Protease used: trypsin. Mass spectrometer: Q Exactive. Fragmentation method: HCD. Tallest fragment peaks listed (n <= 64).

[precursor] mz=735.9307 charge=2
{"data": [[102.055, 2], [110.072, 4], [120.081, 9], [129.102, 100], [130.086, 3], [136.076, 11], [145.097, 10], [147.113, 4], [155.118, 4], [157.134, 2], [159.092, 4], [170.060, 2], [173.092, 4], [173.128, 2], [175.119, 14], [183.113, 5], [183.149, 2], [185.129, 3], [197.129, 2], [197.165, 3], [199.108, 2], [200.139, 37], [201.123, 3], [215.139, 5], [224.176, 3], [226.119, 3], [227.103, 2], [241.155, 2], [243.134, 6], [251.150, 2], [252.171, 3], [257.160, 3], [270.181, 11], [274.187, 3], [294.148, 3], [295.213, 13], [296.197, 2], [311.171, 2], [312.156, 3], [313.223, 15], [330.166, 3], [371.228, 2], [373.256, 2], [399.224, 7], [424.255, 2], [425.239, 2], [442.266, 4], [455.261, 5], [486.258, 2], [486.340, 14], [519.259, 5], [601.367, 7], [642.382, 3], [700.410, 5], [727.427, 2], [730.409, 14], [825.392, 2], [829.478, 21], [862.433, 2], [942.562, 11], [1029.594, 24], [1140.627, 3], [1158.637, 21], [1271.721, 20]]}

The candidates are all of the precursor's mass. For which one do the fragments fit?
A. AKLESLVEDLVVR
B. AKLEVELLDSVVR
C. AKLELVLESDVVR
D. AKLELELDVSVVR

A, i.e. AKLESLVEDLVVR. The number of matched b and y ions is 17 for A, 10 for B, 10 for C and 10 for D.

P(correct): 99%
Interpreted peaks: 102.055 immonium E | 173.128 int(SL-CO) | 175.119 y1 | 183.113 b2-NH3 | 200.139 b2 | 201.123 int(SL) | 215.139 int(LE-CO) | 243.134 int(LE) | 257.160 y2-NH3 | 274.187 y2 | 295.213 b3-H2O | 296.197 b3-NH3 | 312.156 int(LES-H2O) | 313.223 b3 | 330.166 int(LES) | 371.228 b7(2+) | 373.256 y3 | 424.255 b4-H2O | 425.239 b4-NH3 | 442.266 b4 | 486.340 y4 | 601.367 y5 | 642.382 b6 | 700.410 y12(2+) | 730.409 y6 | 829.478 y7 | 942.562 y8 | 1029.594 y9 | 1140.627 y10-H2O | 1158.637 y10 | 1271.721 y11